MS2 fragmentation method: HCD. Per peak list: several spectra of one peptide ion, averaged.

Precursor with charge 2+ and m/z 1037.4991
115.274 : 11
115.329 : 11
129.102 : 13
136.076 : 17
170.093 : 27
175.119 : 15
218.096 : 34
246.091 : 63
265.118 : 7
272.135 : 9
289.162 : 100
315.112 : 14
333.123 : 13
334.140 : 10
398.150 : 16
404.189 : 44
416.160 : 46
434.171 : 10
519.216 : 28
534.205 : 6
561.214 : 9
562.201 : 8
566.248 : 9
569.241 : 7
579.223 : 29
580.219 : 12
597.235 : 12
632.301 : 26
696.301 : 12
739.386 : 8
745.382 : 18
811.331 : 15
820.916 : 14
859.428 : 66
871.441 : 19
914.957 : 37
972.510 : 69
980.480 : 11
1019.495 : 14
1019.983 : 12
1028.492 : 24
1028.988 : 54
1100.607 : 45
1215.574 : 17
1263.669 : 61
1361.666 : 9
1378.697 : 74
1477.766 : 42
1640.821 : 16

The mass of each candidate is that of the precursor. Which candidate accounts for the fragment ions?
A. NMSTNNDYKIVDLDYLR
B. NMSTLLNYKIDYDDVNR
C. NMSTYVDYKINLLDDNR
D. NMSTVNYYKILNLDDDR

The answer is C. Number of matched b and y ions: 9 for A, 10 for B, 25 for C and 9 for D.

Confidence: confident, 99%
Assignments: y1 at 175.119, y2 at 289.162, y3 at 404.189, y4 at 519.216, y5 at 632.301, y6 at 745.382, y7 at 859.428, y8 at 972.510, y9 at 1100.607, y10 at 1263.669, y11 at 1378.697, y12 at 1477.766, y12++ at 739.386, y13 at 1640.821, y13++ at 820.916, y14++ at 871.441, y15++ at 914.957, y16++ at 980.480, b2 at 246.091, b3 at 333.123, b4 at 434.171, b5 at 597.235, b6 at 696.301, b7 at 811.331, b10 at 1215.574, y2-NH3 at 272.135, y11-NH3 at 1361.666, b3-H2O at 315.112, b4-H2O at 416.160, b5-H2O at 579.223, a2 at 218.096, a5 at 569.241, precursor-H2O++ at 1028.492, precursor-NH3++ at 1028.988, int. TY at 265.118, Imm-Y at 136.076, b5-H2O iso1 at 580.219